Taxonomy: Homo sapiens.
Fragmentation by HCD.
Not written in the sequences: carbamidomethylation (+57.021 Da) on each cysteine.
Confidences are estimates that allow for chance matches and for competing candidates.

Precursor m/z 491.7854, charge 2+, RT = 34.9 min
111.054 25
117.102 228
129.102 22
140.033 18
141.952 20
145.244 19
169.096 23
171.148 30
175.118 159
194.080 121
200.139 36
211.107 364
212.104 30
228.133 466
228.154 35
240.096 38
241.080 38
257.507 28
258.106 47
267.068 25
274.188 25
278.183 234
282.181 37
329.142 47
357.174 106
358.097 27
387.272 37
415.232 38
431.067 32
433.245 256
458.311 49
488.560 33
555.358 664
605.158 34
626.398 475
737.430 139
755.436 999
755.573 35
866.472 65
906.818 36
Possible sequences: {"VQEAPALVR": 0.99}
Formula: C43H75N13O13 | Mass error: -4.6 ppm | Matched intensity: 83% | Cleavages seen: 7 of 8 | Source protein: AP-5 complex subunit beta-1 (AP5B1, Q2VPB7) | Residues: 657-665 | Organism: Homo sapiens | Measured neutral mass: 981.556 Da
Identified fragments: 755.436 [y7] | 555.358 [y5] | 626.398 [y6] | 228.133 [b2] | 211.107 [b2-NH3] | 433.245 [y8-H2O(2+)] | 278.183 [y5(2+)] | 175.118 [y1] | 737.430 [y7-H2O] | 357.174 [b3] | 866.472 [y8-NH3] | 458.311 [y4] | 329.142 [QEA internal] | 258.106 [QE internal] | 240.096 [QE-H2O internal] | 387.272 [y3] | 282.181 [PAL internal] | 200.139 [a2] | 274.188 [y2] | 169.096 [AP internal]